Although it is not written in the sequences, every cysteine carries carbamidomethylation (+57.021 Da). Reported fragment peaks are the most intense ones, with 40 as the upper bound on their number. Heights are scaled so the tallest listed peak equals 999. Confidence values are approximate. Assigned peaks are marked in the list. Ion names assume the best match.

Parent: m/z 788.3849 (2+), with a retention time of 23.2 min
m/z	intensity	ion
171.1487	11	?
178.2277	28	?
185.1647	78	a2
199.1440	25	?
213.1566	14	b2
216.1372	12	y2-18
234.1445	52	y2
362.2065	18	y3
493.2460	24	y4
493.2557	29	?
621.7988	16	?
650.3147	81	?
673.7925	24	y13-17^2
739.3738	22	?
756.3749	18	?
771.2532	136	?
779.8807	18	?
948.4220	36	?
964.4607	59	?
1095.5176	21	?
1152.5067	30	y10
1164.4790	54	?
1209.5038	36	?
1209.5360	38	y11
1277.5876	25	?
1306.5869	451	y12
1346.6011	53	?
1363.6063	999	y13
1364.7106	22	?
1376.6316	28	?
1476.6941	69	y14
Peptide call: VIGPGGM[Oxidation]NQNVMQSK [more likely than not]; alternatively VIGPGGMNQNVM[Oxidation]QSK [less likely]
The peaks do not settle the modification site.

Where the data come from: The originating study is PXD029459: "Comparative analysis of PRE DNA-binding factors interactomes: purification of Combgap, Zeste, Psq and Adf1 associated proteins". The sample comes from Drosophila melanogaster. S2 nuclear extract immunoprecipitated with antibody-coupled protein A Sepharose, SDS elution, TCA precipitation, SDC reduction/alkylation, trypsin digestion, SDB-RPS StageTip cleanup; nanoLC C18 reverse phase, Orbitrap Fusion Lumos, DDA with HCD. Recorded for this sample: strain: S2 cells; material: nuclear extract; extract: immunoprecipitation eluate. The sample was digested using trypsin. Which instrument? Orbitrap Fusion Lumos.